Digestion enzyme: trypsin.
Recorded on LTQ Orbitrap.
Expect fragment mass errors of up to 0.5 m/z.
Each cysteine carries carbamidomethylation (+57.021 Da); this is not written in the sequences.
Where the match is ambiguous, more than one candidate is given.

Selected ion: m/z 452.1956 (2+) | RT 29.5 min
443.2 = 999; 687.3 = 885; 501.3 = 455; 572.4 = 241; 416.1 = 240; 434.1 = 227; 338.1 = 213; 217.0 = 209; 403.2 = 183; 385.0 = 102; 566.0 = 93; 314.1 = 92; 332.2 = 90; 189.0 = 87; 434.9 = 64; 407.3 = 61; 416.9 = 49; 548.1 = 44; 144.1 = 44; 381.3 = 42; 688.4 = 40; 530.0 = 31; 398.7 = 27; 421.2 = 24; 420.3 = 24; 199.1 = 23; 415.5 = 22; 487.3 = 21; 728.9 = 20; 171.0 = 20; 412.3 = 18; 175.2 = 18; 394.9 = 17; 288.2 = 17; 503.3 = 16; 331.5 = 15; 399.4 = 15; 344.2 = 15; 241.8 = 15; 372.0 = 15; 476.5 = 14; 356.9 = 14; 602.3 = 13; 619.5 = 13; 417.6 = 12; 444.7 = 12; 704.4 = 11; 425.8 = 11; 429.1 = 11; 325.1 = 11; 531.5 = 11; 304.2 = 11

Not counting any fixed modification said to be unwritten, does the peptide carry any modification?
No, there is none to report.

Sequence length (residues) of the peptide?
It contains 7 residues.

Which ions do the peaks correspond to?
443.2 [precursor-H2O^2] | 687.3 [y5] | 501.3 [y3] | 572.4 [y4] | 338.1 [y2] | 217.0 [b2] | 403.2 [b4] | 314.1 [b3-H2O] | 332.2 [b3] | 189.0 [a2] | 688.4 [y5 13C] | 199.1 [b2-H2O]

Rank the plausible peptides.
DTDAYYR, very high

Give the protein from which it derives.
Glucose dehydrogenase (Gld, A0A8X6QQY3), residues 486 to 492.

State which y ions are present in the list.
y2, y3, y4 and y5.

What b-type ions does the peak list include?
b2, b3 and b4.